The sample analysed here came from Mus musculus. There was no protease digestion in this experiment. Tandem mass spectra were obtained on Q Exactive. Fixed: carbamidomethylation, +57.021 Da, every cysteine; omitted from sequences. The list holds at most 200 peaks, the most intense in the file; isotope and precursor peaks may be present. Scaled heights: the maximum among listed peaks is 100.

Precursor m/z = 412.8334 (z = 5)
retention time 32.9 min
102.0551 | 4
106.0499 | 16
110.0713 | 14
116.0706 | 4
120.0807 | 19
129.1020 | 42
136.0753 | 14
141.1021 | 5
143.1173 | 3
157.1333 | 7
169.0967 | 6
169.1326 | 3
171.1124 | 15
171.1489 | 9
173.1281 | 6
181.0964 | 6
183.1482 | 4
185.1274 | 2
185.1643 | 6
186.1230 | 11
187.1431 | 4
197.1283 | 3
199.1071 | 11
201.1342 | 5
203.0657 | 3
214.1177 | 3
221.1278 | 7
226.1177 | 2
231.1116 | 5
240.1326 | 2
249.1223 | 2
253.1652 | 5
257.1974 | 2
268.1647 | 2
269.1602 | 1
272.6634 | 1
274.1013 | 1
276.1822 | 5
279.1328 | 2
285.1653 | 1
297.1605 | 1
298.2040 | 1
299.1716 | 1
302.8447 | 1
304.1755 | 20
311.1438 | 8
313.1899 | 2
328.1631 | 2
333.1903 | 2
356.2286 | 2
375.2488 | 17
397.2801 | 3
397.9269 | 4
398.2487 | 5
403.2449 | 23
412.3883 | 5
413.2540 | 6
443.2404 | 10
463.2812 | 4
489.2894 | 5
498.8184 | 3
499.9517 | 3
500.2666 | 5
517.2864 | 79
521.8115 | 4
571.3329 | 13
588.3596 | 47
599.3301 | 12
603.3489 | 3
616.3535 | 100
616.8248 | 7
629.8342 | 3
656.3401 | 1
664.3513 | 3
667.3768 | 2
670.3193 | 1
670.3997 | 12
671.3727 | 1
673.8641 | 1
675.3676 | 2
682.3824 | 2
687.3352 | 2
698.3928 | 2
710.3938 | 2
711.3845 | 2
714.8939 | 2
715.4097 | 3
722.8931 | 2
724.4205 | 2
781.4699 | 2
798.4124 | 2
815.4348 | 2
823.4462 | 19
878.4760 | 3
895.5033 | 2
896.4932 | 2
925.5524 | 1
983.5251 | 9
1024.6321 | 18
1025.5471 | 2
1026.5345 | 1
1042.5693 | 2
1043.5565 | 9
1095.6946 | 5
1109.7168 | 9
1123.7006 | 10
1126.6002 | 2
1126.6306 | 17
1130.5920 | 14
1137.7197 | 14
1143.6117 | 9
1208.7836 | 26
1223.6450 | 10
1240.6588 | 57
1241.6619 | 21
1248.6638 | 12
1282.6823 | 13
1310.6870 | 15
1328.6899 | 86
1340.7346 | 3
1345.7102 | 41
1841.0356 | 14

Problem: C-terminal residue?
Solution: Serine (S)

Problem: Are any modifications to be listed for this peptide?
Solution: No.

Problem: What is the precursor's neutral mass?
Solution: Evaluating 5 × (m/z − 1.00728) gives 2059.131 Da.

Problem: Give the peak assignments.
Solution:
616.35	b5
1328.69	y13-NH3
517.29	b4
588.36	a5
1345.71	y13
403.24	b3
304.18	b2
120.08	F immonium
375.25	a3
106.05	y1
171.11	int. PT-CO
1841.04	b17
1130.59	y11-NH3
599.33	b5-NH3
1248.66	y12
199.11	int. PT
186.12	int. GK
983.53	y10-NH3
1043.56	b9-NH3
221.13	int. TF-CO
181.10	int. PT-H2O
231.11	int. TF-H2O
276.18	a2
500.27	b4-NH3
489.29	a4
197.13	int. VP
715.41	b6
203.07	y2-NH3
664.35	y13-H2O 2+
214.12	int. VN
169.13	int. VP-CO
798.41	y8-NH3
698.39	b6-NH3
687.34	y7
249.12	int. TF
895.50	b8-H2O
722.89	y14 2+
896.49	b8-NH3
333.19	int. FGK
1042.57	b9-H2O
257.20	int. KK
815.43	y8
670.32	y7-NH3
274.10	y3-NH3

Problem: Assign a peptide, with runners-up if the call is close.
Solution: RFVNVVPTFGKKKGPNANS
Chance of being right: 0.99